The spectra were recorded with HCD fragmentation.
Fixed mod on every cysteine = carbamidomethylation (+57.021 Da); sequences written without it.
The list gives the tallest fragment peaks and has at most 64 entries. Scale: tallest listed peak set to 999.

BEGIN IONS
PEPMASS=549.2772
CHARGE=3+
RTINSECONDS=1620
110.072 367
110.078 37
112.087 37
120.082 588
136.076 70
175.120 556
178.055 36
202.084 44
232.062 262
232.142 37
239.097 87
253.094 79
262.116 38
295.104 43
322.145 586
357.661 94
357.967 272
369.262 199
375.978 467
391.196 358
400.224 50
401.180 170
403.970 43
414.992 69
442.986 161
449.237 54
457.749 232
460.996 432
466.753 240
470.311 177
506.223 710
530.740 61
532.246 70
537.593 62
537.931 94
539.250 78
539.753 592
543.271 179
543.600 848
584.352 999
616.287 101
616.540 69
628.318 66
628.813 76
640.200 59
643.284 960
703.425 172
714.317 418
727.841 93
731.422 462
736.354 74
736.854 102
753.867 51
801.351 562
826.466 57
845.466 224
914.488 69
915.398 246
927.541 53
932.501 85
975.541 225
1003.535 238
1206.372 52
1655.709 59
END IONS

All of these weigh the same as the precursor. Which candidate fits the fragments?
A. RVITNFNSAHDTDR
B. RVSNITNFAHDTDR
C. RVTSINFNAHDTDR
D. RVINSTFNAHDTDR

The answer is A, RVITNFNSAHDTDR.

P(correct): 0.99
Matched peaks:
110.072	imm H
112.087	imm R-NH3
120.082	imm F
175.120	y(1)
202.084	internal NS
253.094	internal HD
322.145	y(5)²⁺
357.661	y(6)²⁺
369.262	b(3)
391.196	y(3)
401.180	y(7)²⁺
457.749	b(8)-H2O²⁺
466.753	b(8)²⁺
470.311	b(4)
506.223	y(4)
543.271	prec-H2O³⁺
543.600	prec-NH3³⁺
584.352	b(5)
628.318	b(11)²⁺
643.284	y(5)
703.425	a(6)
714.317	y(6)
727.841	b(13)-NH3²⁺
731.422	b(6)
736.354	b(13)²⁺
736.854	b(13)²⁺+i
801.351	y(7)
845.466	b(7)
914.488	b(8)-H2O
915.398	y(8)
932.501	b(8)
975.541	a(9)
1003.535	b(9)